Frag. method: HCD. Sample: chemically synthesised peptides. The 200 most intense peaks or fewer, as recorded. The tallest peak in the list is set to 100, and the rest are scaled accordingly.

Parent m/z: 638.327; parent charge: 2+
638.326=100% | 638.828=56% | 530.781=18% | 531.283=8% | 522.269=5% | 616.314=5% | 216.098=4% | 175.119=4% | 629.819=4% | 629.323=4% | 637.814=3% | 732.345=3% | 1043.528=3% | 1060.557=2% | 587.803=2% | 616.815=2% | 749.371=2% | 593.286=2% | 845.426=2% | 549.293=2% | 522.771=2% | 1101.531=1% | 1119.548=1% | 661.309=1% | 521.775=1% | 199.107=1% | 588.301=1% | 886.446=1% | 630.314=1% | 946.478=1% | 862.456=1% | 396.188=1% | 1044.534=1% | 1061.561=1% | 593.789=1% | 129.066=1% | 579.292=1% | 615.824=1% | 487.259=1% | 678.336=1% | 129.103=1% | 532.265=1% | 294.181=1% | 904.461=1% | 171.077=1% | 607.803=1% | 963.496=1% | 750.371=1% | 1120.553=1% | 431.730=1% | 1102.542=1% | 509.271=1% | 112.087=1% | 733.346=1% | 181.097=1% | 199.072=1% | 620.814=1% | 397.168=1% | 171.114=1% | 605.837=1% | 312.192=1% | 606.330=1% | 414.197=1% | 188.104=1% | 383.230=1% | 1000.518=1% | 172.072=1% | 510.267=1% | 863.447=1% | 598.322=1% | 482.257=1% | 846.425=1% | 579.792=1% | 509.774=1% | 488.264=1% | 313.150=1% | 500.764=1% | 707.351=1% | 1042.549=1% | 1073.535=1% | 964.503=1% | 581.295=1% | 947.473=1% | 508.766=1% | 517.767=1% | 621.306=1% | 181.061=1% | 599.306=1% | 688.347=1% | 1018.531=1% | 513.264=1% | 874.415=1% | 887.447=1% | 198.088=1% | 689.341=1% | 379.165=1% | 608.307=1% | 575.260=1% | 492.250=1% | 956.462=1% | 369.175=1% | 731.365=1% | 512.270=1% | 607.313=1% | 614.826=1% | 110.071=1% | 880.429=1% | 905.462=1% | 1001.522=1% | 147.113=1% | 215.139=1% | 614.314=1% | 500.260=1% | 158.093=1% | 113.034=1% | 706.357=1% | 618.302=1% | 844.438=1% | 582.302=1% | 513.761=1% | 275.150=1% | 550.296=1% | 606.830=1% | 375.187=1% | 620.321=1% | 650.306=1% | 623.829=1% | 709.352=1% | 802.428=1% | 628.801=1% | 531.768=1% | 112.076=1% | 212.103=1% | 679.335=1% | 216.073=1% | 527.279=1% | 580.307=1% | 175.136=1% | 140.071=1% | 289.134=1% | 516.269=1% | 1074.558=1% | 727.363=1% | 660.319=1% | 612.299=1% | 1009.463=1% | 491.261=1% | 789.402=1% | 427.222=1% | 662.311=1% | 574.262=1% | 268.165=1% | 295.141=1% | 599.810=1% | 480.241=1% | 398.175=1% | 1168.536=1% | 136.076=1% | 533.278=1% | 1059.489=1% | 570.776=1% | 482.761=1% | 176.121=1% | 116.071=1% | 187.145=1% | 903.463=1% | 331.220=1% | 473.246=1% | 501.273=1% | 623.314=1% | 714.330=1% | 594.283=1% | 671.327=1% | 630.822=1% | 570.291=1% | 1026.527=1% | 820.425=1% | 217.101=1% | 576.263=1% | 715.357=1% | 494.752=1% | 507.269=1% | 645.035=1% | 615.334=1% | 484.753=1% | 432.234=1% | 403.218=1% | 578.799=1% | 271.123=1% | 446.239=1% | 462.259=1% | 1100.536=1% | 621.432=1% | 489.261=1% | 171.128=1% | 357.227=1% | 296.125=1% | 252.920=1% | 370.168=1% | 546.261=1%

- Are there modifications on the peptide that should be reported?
  No, none.

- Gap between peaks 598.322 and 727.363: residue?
  Observed 129.041, residue mass 129.043, matched to glutamate (E).

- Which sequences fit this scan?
  TNPTLAESMRR
P(correct): 99%

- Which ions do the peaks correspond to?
  112.087 [immonium R-NH3]; 158.093 [y1-NH3]; 171.114 [internal PT-CO]; 175.119 [y1]; 176.121 [y1 M+1]; 181.097 [internal PT-H2O]; 187.145 [internal TL-CO]; 188.104 [a2]; 198.088 [b2-H2O]; 199.072 [b2-NH3]; 199.107 [internal PT]; 212.103 [internal NP]; 215.139 [internal TL]; 216.098 [b2]; 217.101 [b2 M+1]; 294.181 [internal PTL-H2O]; 295.141 [b3-H2O]; 296.125 [b3-NH3]; 312.192 [internal PTL]; 313.150 [b3]; 331.220 [y2]; 375.187 [y6 2+]; 383.230 [internal PTLA]; 396.188 [b4-H2O]; 397.168 [b4-NH3]; 398.175 [b4-NH3 M+1]; 414.197 [b4]; 431.730 [y7 2+]; 432.234 [y7 2+ M+1]; 462.259 [y3]; 473.246 [y8-H2O 2+]; 482.257 [y8 2+]; 482.761 [y8 2+ M+1]; 509.271 [b5-H2O]; 512.270 [internal PTLAE]; 521.775 [y9-H2O 2+]; 522.269 [y9-NH3 2+]; 522.771 [y9-NH3 2+ M+1]; 527.279 [b5]; 530.781 [y9 2+]; 531.283 [y4-H2O]; 532.265 [y4-NH3]; 549.293 [y4]; 550.296 [y4 M+1]; 578.799 [y10-H2O 2+]; 579.292 [y10-NH3 2+]; 579.792 [y10-NH3 2+ M+1]; 580.307 [b6-H2O]; 581.295 [b6-NH3]; 582.302 [b6-NH3 M+1]; 587.803 [y10 2+]; 588.301 [y10 2+ M+1]; 598.322 [b6]; 599.306 [internal PTLAES]; 629.323 [precursor-H2O 2+]; 629.819 [precursor-NH3 2+]; 638.326 [precursor 2+]; 638.828 [precursor 2+ M+1]; 660.319 [y5-H2O]; 661.309 [y5-NH3]; 662.311 [y5-NH3 M+1]; 678.336 [y5]; 679.335 [y5 M+1]; 709.352 [b7-H2O]; 727.363 [b7]; 731.365 [y6-H2O]; 732.345 [y6-NH3]; 733.346 [y6-NH3 M+1]; 749.371 [y6]; 750.371 [y6 M+1]; 844.438 [y7-H2O]; 845.426 [y7-NH3]; 846.425 [y7-NH3 M+1]; 862.456 [y7]; 946.478 [y8-NH3]; 947.473 [y8-NH3 M+1]; 963.496 [y8]; 964.503 [y8 M+1]; 1042.549 [y9-H2O]; 1043.528 [y9-NH3]; 1044.534 [y9-NH3 M+1]; 1060.557 [y9]; 1061.561 [y9 M+1]; 1073.535 [a10]; 1101.531 [b10]; 1102.542 [b10 M+1]